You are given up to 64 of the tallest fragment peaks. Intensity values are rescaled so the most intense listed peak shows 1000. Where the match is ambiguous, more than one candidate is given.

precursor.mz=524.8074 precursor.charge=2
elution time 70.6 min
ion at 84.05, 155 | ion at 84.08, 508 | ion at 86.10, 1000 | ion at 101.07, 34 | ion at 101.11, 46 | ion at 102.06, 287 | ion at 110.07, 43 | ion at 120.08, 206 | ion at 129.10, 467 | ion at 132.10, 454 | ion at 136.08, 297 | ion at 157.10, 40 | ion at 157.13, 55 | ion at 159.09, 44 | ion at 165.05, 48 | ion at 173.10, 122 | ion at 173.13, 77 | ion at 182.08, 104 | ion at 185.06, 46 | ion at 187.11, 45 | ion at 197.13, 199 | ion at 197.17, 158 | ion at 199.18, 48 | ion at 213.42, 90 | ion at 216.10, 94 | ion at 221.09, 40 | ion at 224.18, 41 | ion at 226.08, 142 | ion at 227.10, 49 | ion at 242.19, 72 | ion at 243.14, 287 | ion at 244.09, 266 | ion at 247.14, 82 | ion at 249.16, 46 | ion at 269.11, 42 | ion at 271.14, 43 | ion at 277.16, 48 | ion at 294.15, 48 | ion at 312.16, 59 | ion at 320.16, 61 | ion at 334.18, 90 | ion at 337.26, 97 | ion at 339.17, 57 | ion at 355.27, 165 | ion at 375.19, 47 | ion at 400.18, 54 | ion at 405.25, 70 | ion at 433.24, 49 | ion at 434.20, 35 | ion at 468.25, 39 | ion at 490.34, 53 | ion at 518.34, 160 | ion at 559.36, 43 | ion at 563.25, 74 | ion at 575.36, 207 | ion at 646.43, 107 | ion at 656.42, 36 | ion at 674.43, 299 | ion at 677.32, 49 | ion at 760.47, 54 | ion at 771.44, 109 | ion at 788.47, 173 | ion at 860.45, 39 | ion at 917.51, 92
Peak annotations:
  84.05 E-H2O immonium
  84.08 K-NH3 immonium
  86.10 L/I immonium
  101.11 a1
  102.06 E immonium
  129.10 internal GV-CO
  132.10 y1
  136.08 Y immonium
  157.10 internal GV
  216.10 internal NE-CO
  221.09 internal YG
  224.18 b2-H2O
  226.08 internal NE-H2O
  242.19 b2
  243.14 y2-H2O
  244.09 internal NE
  249.16 internal LY-CO
  271.14 internal GVN
  277.16 internal LY
  320.16 internal YGV
  334.18 internal LYG
  337.26 b3-H2O
  355.27 b3
  375.19 y3
  400.18 internal GVNE
  433.24 internal LYGV
  490.34 a4
  518.34 b4
  575.36 b5
  646.43 a6
  656.42 b6-H2O
  674.43 b6
  677.32 y6-NH3
  771.44 b7-NH3
  788.47 b7
  917.51 b8
Assignment: KLLYGVNEI
Confidence in the match: high, 99%
Calculated monoisotopic mass: 1047.5964 Da
Matched intensity: 75%
Bonds covered: 7 of 8
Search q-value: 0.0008
Source protein: Polyamine-transporting ATPase 13A3 (ATP13A3, Q9H7F0)
Location: 188-196

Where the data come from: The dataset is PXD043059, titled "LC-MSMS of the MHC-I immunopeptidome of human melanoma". Organism(s): Homo sapiens. Sample details: extract: MHC class I immunoprecipitated peptides. Take into account that no protease digestion was applied to these peptides. Analysis was carried out on orbitrap.